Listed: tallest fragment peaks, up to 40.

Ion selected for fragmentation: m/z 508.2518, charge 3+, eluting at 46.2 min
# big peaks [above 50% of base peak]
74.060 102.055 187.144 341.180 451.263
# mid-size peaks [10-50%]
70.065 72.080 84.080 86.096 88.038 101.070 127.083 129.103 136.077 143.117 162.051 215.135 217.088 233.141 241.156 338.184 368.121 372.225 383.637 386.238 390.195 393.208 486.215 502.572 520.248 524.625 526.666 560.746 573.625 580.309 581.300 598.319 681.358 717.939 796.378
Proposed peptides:
#1 TLK[+43.0058]PDEDTEIYR, probability 0.80
#2 [+43.0058]-TLKPDEDTEIYR, probability 0.10
Species: Haloferax mediterranei
Peak assignments under the best match: 338.184 = y2, 451.263 = y3, 580.309 = y4, 681.358 = y5, 341.180 = y5 2+, 796.378 = y6, 215.135 = b2, 386.238 = b3, 598.319 = b5, 560.746 = y9-NH3 2+, 233.141 = b4-H2O 2+, 581.300 = b5-NH3, 74.060 = a1, 187.144 = a2, 502.572 = p-NH3 3+, 70.065 = immonium P, 86.096 = immonium L/I, 88.038 = immonium D, 102.055 = immonium E, 136.077 = immonium Y

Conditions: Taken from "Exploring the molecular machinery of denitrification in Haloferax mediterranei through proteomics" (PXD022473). Material from Haloferax mediterranei ATCC 33500 was analysed. The study characterises the membrane proteome of the haloarchaeon Haloferax mediterranei grown anaerobically with nitrate (denitrifying conditions). Membranes were solubilised with Triton X-100 into micelles, which were enriched for denitrification enzymes by two anion-exchange chromatography steps, and the crude extract and eluates were analysed by LC-MS/MS. Proteins were proteolysed with trypsin. Ion dissociation was performed by CID.